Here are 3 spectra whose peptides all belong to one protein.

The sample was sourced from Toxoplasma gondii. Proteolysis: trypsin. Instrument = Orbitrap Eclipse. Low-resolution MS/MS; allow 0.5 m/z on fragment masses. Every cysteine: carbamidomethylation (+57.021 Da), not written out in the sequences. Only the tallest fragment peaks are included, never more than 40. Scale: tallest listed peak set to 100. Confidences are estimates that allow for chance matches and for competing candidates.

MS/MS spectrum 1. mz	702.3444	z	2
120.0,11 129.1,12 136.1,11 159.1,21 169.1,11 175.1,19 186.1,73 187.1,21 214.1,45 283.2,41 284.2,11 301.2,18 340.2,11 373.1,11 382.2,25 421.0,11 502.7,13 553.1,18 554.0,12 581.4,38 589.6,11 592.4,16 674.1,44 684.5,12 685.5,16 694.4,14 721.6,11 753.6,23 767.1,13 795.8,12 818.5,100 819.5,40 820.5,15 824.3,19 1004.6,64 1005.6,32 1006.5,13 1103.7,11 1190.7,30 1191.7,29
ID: NVSVWPEQSTEK (confidence 99%)
Fragment ions:
| m/z | ion |
|---|---|
| 129.1 | y1-H2O |
| 159.1 | immonium W |
| 186.1 | a2 |
| 214.1 | b2 |
| 283.2 | b3-H2O |
| 301.2 | b3 |
| 382.2 | b4-H2O |
| 592.4 | y5 |
| 721.6 | y6 |
| 818.5 | y7 |
| 819.5 | y7 13C |
| 1004.6 | y8 |
| 1005.6 | y8 13C |
| 1103.7 | y9 |
| 1190.7 | y10 |
| 1191.7 | y10 13C |

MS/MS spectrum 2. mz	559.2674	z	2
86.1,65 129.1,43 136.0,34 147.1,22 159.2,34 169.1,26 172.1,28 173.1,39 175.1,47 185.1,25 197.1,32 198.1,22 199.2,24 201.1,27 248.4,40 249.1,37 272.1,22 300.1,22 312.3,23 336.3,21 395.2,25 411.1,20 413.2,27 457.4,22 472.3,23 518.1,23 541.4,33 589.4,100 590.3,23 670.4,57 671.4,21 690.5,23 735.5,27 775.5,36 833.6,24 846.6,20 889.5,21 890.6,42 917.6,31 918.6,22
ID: EAAAWAVEDR (confidence 99%)
Fragment ions:
| m/z | ion |
|---|---|
| 159.2 | immonium W |
| 173.1 | a2 |
| 175.1 | y1 |
| 201.1 | b2 |
| 272.1 | b3 |
| 518.1 | y4 |
| 589.4 | y5 |
| 590.3 | y5 13C |
| 775.5 | y6 |
| 846.6 | y7 |
| 917.6 | y8 |
| 918.6 | y8 13C |

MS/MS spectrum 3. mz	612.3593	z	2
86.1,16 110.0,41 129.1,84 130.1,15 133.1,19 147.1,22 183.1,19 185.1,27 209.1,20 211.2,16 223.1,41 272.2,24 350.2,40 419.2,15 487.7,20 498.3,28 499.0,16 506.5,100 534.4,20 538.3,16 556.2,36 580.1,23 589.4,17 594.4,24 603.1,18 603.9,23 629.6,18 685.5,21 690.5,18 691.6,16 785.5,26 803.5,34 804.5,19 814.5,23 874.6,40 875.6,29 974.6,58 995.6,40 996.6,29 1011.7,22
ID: IVHALTGSAAGVK (confidence 99%)
Fragment ions:
| m/z | ion |
|---|---|
| 110.0 | immonium H |
| 129.1 | y1-H2O |
| 147.1 | y1 |
| 185.1 | a2 |
| 350.2 | b3 |
| 506.5 | y11(2+) |
| 534.4 | b5 |
| 556.2 | y12(2+) |
| 589.4 | y7 |
| 690.5 | y8 |
| 785.5 | y9-H2O |
| 803.5 | y9 |
| 804.5 | y9 13C |
| 874.6 | y10 |
| 875.6 | y10 13C |
| 1011.7 | y11 |

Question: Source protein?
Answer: Transmembrane protein (TGME49_278960, A0A125YMC3).

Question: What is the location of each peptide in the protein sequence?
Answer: EAAAWAVEDR (160-169), IVHALTGSAAGVK (379-391), NVSVWPEQSTEK (522-533).

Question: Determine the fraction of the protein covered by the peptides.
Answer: Coverage by residue: 35 of 537 (7%).